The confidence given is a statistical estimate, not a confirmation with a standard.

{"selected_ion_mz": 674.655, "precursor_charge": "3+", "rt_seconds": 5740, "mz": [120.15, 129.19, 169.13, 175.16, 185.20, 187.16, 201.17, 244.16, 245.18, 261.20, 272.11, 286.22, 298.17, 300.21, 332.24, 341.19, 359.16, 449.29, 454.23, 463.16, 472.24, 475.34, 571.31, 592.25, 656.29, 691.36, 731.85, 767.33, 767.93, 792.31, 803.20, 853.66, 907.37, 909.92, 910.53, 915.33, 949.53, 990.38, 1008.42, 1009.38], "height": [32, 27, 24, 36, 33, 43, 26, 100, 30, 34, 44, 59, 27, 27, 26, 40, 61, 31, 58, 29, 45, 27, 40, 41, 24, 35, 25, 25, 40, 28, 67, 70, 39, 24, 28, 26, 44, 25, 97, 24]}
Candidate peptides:
- [Delta:H(2)C(2)]-NMSIVENTVTDTVEMANK (probable)
Monoisotopic mass: 2020.9445 Da; Matched intensity: 50%; Bonds covered: 13 of 17; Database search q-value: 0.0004; Order not shown by the fragments: N1-M2, E6-T8, N17-K18
Fragment ions: y1-H2O = 129.19, a2 = 244.16, y2 = 261.20, b2 = 272.11, y3 = 332.24, b3 = 359.16, b4-H2O or y8 2+ = 454.23, y4 = 463.16, b4 = 472.24, b5 = 571.31, y5 = 592.25, y6 = 691.36, y14-NH3 2+ or y14-H2O 2+ = 767.33, y7 = 792.31, y8 = 907.37, b8 = 915.33, y9 = 1008.42, y9 isotope = 1009.38

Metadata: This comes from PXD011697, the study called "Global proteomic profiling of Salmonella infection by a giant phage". Sample source (organism): Salmonella phage SPN3US. Proteins were subjected to digestion with trypsin. Acquisition was done on Orbitrap Fusion Lumos. Expect fragment mass errors of up to 0.5 m/z.